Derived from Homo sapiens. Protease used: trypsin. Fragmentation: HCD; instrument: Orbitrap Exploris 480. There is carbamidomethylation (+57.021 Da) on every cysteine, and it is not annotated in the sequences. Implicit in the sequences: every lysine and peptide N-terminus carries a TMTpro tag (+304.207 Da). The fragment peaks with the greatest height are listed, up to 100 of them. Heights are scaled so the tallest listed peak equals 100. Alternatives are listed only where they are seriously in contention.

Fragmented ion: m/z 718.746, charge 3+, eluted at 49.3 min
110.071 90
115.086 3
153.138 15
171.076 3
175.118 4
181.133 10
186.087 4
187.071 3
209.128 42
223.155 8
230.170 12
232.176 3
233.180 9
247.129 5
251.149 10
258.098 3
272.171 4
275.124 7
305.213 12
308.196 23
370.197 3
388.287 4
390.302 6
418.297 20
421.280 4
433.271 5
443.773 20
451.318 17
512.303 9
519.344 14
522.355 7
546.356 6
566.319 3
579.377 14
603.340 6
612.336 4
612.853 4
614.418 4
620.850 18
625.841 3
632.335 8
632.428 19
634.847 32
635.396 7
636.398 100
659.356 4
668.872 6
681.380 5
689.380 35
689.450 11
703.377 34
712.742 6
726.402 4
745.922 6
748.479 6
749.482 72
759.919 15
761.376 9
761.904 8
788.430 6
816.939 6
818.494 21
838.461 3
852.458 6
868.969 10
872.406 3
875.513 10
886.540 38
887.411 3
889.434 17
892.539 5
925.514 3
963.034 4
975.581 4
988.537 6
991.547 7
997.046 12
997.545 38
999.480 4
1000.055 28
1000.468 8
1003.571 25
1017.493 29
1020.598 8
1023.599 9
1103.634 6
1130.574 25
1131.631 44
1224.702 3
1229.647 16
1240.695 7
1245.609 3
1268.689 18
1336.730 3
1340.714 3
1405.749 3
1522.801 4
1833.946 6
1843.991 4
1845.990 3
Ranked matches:
* LTIGEGQQHHLGGAK - 0.99
Mods: only the fixed ones
Monoisotopic mass: 2153.2202 Da
Intensity explained: 60%
Cleavages seen: 14 of 14
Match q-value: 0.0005
Source protein: Fibrinogen gamma chain (FGG, P02679)
Protein positions: 418-432
Protein's organism: Homo sapiens
Residues whose order the peaks leave open: none
Peak identities:
- 451.32: y1+
- 522.36: y2+
- 579.38: y3+
- 636.40: y4+
- 749.48: y5+
- 886.54: y6+
- 443.77: y6++
- 1023.60: y7+
- 512.30: y7++
- 1336.73: y10+
- 668.87: y10++
- 1522.80: y12+
- 761.90: y12++
- 868.97: y14++
- 418.30: b1+
- 519.34: b2+
- 632.43: b3+
- 689.45: b4+
- 818.49: b5+
- 875.51: b6+
- 1003.57: b7+
- 1131.63: b8+
- 1268.69: b9+
- 634.85: b9++
- 1405.75: b10+
- 703.38: b10++
- 759.92: b11++
- 788.43: b12++
- 816.94: b13++
- 852.46: b14++
- 614.42: b3-H2O+
- 625.84: b9-H2O++
- 390.30: a1+
- 975.58: a7+
- 1103.63: a8+
- 1240.70: a9+
- 712.74: p-H2O+++
- 186.09: internal GQ
- 187.07: internal GE
- 223.16: internal HL-CO
- 247.13: internal HH-CO
- 251.15: internal HL
- 275.12: internal HH
- 110.07: immonium H
- 305.21: intact tag